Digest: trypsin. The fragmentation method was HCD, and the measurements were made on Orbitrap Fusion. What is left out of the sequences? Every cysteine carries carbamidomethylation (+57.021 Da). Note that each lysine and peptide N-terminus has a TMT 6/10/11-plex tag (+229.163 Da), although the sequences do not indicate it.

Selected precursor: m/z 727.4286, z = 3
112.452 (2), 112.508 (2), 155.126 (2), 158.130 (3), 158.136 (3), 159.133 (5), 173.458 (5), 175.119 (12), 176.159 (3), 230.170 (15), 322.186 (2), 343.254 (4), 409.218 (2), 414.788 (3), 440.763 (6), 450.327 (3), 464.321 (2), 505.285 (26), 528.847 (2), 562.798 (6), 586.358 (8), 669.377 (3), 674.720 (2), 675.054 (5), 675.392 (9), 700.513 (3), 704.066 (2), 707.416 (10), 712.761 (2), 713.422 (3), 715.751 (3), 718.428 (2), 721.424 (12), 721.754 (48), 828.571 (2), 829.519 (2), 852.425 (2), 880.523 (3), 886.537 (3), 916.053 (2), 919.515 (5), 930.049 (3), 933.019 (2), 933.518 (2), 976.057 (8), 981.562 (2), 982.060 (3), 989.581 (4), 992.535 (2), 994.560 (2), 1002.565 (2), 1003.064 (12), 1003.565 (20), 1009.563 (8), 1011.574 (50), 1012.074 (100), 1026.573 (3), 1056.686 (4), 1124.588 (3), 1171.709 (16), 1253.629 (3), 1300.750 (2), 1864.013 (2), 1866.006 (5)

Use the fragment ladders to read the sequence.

Taking the precursor at m/z 727.4286 with its charge of 3+, we get a neutral mass of 2179.264 Da.

y-ion ladder, read starting at the C-terminus, from H2O plus a proton (19.018):
y1 175.119: +156.101 = R
y2 322.186: +147.067 = F
y3 409.218: +87.032 = S
y5 880.523: +471.305 = maybe K(+229.16) + N; order not shown
y6 1009.563: +129.040 = E
y7 1124.588: +115.025 = D
y8 1253.629: +129.041 = E
Last y -> MH+ (whole peptide): 926.64 = a gap, left open

b series, reading in from the N-terminus, initial value a proton (1.007):
b1 343.254: +342.247 = L/I with the terminal +229.16
b2 700.513: +357.259 = K(+229.16)
b3 828.571: +128.058 = Q
b5 1056.686: +228.115 = maybe D + L/I, or E + V; order not shown
b6 1171.709: +115.023 = D
b7 1300.750: +129.041 = E

Joining the ladders at b 828.571 and y 1253.629: 99.08 = V

Combined: LKQVEDE<471.305>SFR. These steps give only the mass of each gap. I and L are not distinguished.

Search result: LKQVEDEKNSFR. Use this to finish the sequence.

K(tmt)N accounts for the 471.305 gap (calc. 471.301).
Total: 2179.257 Da calculated, 2179.264 Da from the precursor.

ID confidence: secure, 99%
Assignments: p-NH3+++ = 721.754 | y6++ = 505.285 | b11++ = 1003.565 | b6 = 1171.709 | tag ion = 230.170 | y1 = 175.119 | p-H2O+++ = 721.424 | b6++ = 586.358 | y6 = 1009.563 | y7++ = 562.798 | y5++ = 440.763 | y11++ = 919.515 | b1 = 343.254 | b5 = 1056.686 | b3++ = 414.788 | y7 = 1124.588 | y8 = 1253.629 | b9++ = 886.537 | b10++ = 930.049 | b2 = 700.513 | y5 = 880.523 | b7 = 1300.750 | b11-H2O++ = 994.560 | b3 = 828.571 | b4++ = 464.321 | b5++ = 528.847 | y2 = 322.186 | y3 = 409.218 | y6-NH3 = 992.535 | b8++ = 829.519